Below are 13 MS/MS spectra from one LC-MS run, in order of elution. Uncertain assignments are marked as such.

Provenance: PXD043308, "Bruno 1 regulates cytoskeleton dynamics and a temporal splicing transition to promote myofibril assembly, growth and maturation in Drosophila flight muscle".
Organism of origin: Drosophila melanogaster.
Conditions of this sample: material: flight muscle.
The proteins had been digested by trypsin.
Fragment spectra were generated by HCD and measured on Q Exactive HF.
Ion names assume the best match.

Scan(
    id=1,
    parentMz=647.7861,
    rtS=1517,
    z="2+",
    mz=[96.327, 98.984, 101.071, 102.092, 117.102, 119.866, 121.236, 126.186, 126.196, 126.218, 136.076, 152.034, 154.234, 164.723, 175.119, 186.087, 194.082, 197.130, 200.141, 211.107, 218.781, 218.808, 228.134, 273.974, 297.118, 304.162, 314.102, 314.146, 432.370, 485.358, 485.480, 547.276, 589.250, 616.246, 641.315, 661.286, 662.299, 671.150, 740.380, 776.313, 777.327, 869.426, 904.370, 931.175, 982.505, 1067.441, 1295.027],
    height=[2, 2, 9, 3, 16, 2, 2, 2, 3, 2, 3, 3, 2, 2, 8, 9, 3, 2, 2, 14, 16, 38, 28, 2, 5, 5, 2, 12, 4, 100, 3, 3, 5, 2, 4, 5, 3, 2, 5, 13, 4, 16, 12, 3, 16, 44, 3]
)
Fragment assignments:
175.119	y1 +R
304.162	y2 +E
661.286	y5 +N(deam)NQ
776.313	y6 +D
904.370	y7 +Q
1067.441	y8 +Y
228.134	b2 +VQ
589.250	y9-H2O++
211.107	b2-NH3
200.141	a2
101.071	Q immonium
136.076	Y immonium
ID: VQYQDN(deam)NQER
Confidence in the match: 0.35
Next best: VQYQDNNQ(deam)ER (confidence 0.30); VQYQDNN(deam)QER (confidence 0.30)

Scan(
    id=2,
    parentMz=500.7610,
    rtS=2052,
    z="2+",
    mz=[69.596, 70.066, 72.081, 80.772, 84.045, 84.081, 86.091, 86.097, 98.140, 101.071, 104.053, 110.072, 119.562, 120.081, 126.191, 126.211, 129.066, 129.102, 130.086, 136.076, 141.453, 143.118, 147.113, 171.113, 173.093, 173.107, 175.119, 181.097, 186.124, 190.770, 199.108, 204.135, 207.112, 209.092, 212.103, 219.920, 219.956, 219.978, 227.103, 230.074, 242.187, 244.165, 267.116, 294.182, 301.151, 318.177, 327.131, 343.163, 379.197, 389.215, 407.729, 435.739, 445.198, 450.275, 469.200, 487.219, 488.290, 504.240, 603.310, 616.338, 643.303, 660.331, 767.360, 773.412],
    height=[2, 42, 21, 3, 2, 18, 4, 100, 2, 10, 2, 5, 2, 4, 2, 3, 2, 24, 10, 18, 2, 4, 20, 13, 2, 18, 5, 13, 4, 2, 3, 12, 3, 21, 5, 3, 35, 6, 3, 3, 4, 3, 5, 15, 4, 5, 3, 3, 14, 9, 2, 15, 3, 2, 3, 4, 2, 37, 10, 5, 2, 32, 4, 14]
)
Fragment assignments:
147.113	y1 +K
204.135	y2 +G
318.177	y3 +N
389.215	y4 +A
504.240	y5 +D
603.310	y6 +V
660.331	y7 +G
773.412	y8 +L
435.739	y9++ +P
227.103	b2 +EP
129.102	y1-H2O
130.086	y1-NH3
186.124	y2-H2O
301.151	y3-NH3
487.219	y5-NH3
643.303	y7-NH3
209.092	b2-H2O
379.197	b4-H2O
199.108	a2
143.118	int LG-CO
171.113	int LG
343.163	int GVDA
70.066	P immonium
72.081	V immonium
84.045	E-H2O immonium
84.081	K-NH3 immonium
86.097	L/I immonium
ID: EPLGVDANGK as its M+1 isotope
Confidence in the match: 0.99
Next best: none

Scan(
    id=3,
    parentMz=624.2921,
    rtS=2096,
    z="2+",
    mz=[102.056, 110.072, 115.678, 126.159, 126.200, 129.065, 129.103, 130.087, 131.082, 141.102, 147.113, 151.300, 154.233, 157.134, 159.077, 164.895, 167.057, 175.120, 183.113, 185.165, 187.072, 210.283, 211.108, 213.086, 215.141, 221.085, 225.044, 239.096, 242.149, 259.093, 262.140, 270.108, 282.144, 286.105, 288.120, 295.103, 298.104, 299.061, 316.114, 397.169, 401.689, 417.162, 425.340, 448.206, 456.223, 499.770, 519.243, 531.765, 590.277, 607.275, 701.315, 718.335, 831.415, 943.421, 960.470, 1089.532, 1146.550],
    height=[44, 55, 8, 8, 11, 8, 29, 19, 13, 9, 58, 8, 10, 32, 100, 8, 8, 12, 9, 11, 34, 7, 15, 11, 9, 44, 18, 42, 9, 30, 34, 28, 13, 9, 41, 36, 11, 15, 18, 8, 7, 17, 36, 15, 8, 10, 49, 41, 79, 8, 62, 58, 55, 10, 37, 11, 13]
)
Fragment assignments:
147.113	y1 +K
262.140	y2 +D
448.206	y3 +E(cam)
519.243	y4 +A
590.277	y5 +A
718.335	y6 +Q
831.415	y7 +L
960.470	y8 +E
159.077	b2 +TG
288.120	b3 +E
417.162	b4 +E
129.103	y1-H2O
130.087	y1-NH3
701.315	y6-NH3
270.108	b3-H2O
131.082	a2
187.072	int GE
242.149	int LQ
259.093	int EE
298.104	int GEE-H2O
316.114	int GEE
102.056	E immonium
ID: TGEELQAAE(cam)DK
Confidence in the match: 0.75
Next best: none

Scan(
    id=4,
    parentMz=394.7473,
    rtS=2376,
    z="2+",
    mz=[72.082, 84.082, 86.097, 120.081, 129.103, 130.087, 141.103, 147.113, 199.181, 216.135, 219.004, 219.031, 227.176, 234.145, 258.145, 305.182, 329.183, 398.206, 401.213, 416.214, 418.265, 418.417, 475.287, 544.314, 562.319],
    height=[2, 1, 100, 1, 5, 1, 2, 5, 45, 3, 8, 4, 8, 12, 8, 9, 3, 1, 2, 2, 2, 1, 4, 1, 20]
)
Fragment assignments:
147.113	y1 +K
234.145	y2 +S
305.182	y3 +A
418.265	y4 +L
475.287	y5 +G
562.319	y6 +S
227.176	b2 +LL
129.103	y1-H2O
130.087	y1-NH3
216.135	y2-H2O
544.314	y6-H2O
199.181	a2
258.145	int LSG
329.183	int SGLA
84.082	K-NH3 immonium
86.097	L/I immonium
ID: LLSGLASK
Confidence in the match: 0.99
Next best: none

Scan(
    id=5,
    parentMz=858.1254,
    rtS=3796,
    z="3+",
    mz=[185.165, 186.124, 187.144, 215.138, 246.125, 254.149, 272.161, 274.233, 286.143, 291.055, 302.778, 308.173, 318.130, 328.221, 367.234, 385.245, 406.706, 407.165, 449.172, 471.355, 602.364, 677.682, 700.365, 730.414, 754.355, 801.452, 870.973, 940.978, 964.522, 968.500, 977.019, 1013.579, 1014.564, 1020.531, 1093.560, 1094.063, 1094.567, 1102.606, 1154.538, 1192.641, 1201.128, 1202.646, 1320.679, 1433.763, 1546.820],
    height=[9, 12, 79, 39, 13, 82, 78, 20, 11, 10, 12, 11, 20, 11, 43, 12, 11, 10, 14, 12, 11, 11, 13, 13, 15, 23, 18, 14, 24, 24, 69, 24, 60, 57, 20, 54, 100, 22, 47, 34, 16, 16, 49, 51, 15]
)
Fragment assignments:
602.364	y5
730.414	y6 +Q
801.452	y7 +A
964.522	y8 +Y
1093.560	y9 +E
1192.641	y10 +V
1320.679	y11 +Q
1433.763	y12 +L
870.973	y15++ +GHL
977.019	y17++ +PD
1020.531	y18++ +S
1094.063	y19++ +F
1201.128	y21++ +TI
272.161	b3 +AVT
385.245	b4 +I
968.500	y17-NH3++
254.149	b3-H2O
367.234	b4-H2O
187.144	int TI-CO
215.138	int TI
308.173	int GHL
407.165	int PDGH
1094.567	y19++ iso1
ID: AVTIFSPDGHLLQVEYAQEAVRK as its M+1 isotope
Confidence in the match: 0.99
Next best: none

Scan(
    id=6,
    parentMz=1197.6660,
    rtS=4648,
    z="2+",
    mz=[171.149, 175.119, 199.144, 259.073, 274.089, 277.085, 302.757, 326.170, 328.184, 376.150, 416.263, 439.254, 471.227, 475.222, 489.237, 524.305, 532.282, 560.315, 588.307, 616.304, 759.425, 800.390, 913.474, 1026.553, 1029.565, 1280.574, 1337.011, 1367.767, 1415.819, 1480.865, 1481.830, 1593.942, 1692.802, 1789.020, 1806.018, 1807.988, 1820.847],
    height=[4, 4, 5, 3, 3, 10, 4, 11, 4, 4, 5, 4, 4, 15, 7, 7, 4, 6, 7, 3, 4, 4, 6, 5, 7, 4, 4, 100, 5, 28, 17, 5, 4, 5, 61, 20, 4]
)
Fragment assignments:
175.119	y1 +R
416.263	y3 +QL
1029.565	y9
1367.767	y12 +PQL
1480.865	y13 +L
1593.942	y14 +I
1806.018	y16 +PD
199.144	b2 +VV
328.184	b3 +E
475.222	b4 +M(ox)
588.307	b5 +L
800.390	b7 +PD
913.474	b8 +I
1026.553	b9 +L
524.305	b5-CH4SO
171.149	a2
560.315	a5
259.073	int EM(ox)-H2O
277.085	int EM(ox)
326.170	int LPD
439.254	int LPDI
489.237	int VEM(ox)L
ID: VVEM(ox)LPDILPQLGQETVVQLR as its M+1 isotope
Confidence in the match: 0.99
Next best: none

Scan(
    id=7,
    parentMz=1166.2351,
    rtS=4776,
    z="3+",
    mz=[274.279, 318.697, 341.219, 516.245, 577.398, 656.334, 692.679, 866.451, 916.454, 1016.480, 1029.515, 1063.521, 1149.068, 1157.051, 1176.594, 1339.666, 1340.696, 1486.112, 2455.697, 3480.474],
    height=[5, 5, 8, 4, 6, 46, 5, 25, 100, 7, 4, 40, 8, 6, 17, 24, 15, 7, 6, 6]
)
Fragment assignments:
656.334	y6
916.454	y8 +PY
1063.521	y9 +F
1176.594	y10 +L
1339.666	y11 +Y
866.451	b8
516.245	int PFGVD
ID: FGHLSNPLPFGVDASLSDDSVYLFPYPPEASR as its M+2 isotope
Confidence in the match: 0.60
Next best: none

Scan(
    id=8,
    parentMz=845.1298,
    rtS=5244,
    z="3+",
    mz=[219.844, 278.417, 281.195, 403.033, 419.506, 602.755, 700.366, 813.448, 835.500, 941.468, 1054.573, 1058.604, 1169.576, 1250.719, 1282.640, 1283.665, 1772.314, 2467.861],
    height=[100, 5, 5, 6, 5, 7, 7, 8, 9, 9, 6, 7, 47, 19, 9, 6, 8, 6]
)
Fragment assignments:
700.366	y6
813.448	y7 +I
1250.719	y11
941.468	b8
1169.576	b10 +LD
ID: IRENALDELDLPVQLIYGYLGK as its M+1 isotope
Confidence in the match: 0.90
Next best: none

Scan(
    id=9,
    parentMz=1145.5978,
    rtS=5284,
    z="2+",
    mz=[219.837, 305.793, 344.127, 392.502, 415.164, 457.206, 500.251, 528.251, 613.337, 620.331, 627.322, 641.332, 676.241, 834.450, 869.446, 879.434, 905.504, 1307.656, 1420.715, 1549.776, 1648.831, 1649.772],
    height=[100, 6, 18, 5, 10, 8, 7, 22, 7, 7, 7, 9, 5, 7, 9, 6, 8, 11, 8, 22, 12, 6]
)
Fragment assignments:
620.331	y6
834.450	y8 +LT
905.504	y9 +A
1307.656	y12 +EC(cam)I
1420.715	y13 +I
1549.776	y14 +E
1648.831	y15 +V
457.206	b4
528.251	b5 +A
641.332	b6 +L
869.446	b8 +VE
500.251	a5
613.337	a6
344.127	int PMD
415.164	int PMDA
ID: LPMDALVEIEC(cam)IALTGSVETK as its M+1 isotope
Confidence in the match: 0.90
Next best: none

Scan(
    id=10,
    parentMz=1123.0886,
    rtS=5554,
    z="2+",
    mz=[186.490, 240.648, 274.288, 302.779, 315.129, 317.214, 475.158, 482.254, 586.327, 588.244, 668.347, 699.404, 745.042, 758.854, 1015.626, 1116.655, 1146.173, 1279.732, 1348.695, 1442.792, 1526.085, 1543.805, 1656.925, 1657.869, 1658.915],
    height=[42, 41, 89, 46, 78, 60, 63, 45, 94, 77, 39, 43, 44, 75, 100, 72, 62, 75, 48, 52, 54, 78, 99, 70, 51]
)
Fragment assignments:
317.214	y3 +IGK
1015.626	y9
1116.655	y10 +T
1279.732	y11 +Y
1442.792	y12 +Y
1656.925	y14 +IT
315.129	b4
475.158	b5 +C(cam)
588.244	b6 +I
586.327	int PFLLD
699.404	int PFLLDI
ID: AGADC(cam)IITYYTPFLLDIIGK as its M+1 isotope
Confidence in the match: 0.90
Next best: none

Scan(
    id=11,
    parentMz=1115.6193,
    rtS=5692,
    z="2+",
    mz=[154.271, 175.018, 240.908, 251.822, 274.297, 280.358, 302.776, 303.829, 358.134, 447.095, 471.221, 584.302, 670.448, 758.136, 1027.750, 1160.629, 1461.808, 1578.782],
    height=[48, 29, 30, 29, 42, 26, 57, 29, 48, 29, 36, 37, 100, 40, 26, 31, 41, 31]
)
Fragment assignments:
670.448	y6
1160.629	y10
1461.808	y13 +STI
358.134	b3 +NNE
471.221	b4 +L
584.302	b5 +L
ID: NNELLLASTIMMDLPVTILK as its M+1 isotope
Confidence in the match: 0.90
Next best: none

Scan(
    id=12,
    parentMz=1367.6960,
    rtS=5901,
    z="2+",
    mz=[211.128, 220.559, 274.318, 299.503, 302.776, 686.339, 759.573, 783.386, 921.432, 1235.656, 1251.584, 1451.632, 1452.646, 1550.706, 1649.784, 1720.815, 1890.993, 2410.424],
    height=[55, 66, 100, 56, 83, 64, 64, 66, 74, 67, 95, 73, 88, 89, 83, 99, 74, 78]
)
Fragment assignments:
921.432	y7
1251.584	y10 +GC(cam)I
1451.632	y12 +EA
1550.706	y13 +V
1649.784	y14 +V
1720.815	y15 +A
1452.646	y12 iso1
ID: VLSVDEVTGIAVVEAGC(cam)ILENFDQR as its M+1 isotope
Confidence in the match: 0.90
Next best: none

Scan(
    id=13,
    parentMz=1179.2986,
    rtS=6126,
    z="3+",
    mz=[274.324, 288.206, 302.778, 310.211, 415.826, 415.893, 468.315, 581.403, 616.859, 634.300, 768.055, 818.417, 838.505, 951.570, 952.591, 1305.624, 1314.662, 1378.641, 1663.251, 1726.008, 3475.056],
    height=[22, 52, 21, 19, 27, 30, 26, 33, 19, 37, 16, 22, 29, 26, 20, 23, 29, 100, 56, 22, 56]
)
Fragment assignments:
288.206	y2 +IR
634.300	y5 +AC(cam)D
818.417	y7 +AL
1378.641	y13
468.315	b5
581.403	b6 +I
838.505	b8 +EQ
951.570	b9 +L
310.211	int PVI
ID: GLLIAIEQLPMPVIAAVDGAALGGGLEM(ox)ALAC(cam)DIR as its M+1 isotope
Confidence in the match: 0.60
Next best: none